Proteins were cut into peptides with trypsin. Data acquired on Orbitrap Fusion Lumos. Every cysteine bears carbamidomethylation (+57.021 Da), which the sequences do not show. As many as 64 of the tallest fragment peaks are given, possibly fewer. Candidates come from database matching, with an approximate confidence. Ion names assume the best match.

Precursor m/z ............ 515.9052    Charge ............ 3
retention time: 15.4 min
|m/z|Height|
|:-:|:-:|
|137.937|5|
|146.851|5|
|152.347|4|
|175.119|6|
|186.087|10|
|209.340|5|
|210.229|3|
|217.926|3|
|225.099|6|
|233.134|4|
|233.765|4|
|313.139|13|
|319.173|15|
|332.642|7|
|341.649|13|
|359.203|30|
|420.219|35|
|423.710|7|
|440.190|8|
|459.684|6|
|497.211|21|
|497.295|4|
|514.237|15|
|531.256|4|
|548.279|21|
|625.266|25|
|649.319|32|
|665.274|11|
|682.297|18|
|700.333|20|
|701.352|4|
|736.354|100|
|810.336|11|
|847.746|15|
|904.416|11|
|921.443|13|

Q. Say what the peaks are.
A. {"175.119": "y1", "186.087": "internal-GQ", "225.099": "b2", "313.139": "b6²⁺", "319.173": "y3", "332.642": "b7-H2O²⁺", "341.649": "b7²⁺", "420.219": "y4", "423.710": "y8-H2O²⁺", "440.190": "b4", "497.211": "b5", "531.256": "y5-NH3", "548.279": "y5", "625.266": "b6", "649.319": "y6", "665.274": "b7-NH3", "682.297": "b7", "736.354": "y7", "810.336": "b8", "904.416": "y9-NH3", "921.443": "y9"}

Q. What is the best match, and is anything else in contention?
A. HSQSGQGQSTQTGSR
Match confidence: 0.99

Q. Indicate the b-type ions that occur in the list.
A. b2, b4, b5, b6, b7 and b8.

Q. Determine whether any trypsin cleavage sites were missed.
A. There are none.

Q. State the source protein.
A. Filaggrin-2 (FLG2, Q5D862, Homo sapiens), residues 1249 to 1263.